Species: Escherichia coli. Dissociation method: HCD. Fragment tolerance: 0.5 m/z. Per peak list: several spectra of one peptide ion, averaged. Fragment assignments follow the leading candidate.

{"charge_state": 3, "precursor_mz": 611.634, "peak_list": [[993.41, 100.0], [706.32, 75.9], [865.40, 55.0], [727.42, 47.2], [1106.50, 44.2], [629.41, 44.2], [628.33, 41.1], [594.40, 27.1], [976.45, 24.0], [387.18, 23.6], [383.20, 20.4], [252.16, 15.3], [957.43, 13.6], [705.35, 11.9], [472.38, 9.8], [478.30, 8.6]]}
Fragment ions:
706.32 → y6
993.41 → y9
1106.50 → y10
628.33 → b6
727.42 → b7
976.45 → y9-17
594.40 → y11-18^2+
Ranked matches:
1) NLLDTAVLEGTDEESAR 90%
Modifications: none
Elemental formula: C75H125N21O32
Calculated monoisotopic mass: 1831.8800 Da
Share of listed intensity explained: 64%
Protein match: Magnesium-transporting ATPase, P-type 1 (mgtA, P0ABB8)
Position in protein: 415-431
Taxon: Escherichia coli